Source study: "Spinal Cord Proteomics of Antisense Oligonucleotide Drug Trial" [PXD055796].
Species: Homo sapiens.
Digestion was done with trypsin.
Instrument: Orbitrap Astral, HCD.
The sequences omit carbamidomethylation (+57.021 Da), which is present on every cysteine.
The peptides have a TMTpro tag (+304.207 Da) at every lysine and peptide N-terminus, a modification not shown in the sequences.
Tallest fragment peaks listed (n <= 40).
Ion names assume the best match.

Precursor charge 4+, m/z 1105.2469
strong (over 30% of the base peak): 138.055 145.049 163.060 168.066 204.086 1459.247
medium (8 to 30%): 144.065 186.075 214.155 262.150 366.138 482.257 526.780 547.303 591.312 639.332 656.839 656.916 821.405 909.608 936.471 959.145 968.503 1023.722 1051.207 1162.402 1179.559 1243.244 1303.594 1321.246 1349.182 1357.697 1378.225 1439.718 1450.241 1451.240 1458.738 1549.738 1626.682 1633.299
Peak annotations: none
Best match: unknown
Neutral mass: 4416.958 Da